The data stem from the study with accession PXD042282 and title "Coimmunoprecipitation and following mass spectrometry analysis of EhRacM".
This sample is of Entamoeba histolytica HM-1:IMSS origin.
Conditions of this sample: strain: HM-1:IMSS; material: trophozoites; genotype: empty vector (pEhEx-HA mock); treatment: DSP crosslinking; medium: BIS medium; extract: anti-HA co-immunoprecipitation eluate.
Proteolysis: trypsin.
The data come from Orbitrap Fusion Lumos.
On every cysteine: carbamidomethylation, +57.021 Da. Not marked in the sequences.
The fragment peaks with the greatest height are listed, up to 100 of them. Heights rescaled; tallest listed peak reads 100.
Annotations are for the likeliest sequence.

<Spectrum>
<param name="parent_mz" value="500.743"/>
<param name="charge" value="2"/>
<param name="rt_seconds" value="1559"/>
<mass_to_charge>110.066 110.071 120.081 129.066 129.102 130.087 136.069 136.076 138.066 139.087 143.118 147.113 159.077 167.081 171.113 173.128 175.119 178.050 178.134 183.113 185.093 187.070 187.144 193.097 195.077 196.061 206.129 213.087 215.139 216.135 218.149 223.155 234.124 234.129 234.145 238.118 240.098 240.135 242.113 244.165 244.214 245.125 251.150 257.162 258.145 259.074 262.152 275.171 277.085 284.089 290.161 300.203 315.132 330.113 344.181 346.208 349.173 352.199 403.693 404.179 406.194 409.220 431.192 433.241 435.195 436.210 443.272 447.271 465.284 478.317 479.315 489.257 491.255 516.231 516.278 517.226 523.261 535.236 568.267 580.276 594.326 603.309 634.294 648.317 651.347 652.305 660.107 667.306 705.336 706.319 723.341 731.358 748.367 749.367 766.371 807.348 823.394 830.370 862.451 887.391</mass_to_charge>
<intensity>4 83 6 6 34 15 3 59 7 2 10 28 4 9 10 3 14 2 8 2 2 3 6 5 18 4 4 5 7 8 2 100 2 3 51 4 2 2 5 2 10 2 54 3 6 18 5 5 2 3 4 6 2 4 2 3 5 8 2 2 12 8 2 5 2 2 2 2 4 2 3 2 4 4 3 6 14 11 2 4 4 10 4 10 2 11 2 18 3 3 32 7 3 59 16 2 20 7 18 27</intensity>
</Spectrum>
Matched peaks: imm. Y 136.076; y1-H2O 129.102; y1 147.113; y8 887.391; y8-CH4SO 823.394; y6 667.306; y1-NH3 130.087; y6-CH4SO 603.309; a2 143.118; b2 171.113; y7 830.370; y2-NH3 258.145; y4 433.241; y2 275.171; y5 580.276; y3 346.208; y2-H2O 257.162; y5-CH4SO 516.278; y8-H2O++ 435.195
What it could be:
1) LGYSM(ox)SAQK, probability 99%
Monoisotopic mass: 999.4695 Da | Share of listed intensity explained: 26% | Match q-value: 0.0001 | Protein match: Radical SAM domain protein (EHI_065810, C4LZZ7) | Precursor neutral mass: 999.471 Da | Order not fixed by the main ion series: none
Probable co-eluting peptide: HITLEGDSK, charge 2, m/z 500.26; its peaks: y2 234.145; b2 251.150; y3 349.173; b3 352.199; y4 406.194; b4 465.284; y5 535.236; b5 594.326; y6 648.317; b6 651.347; y7 749.367; b7 766.371; y8 862.451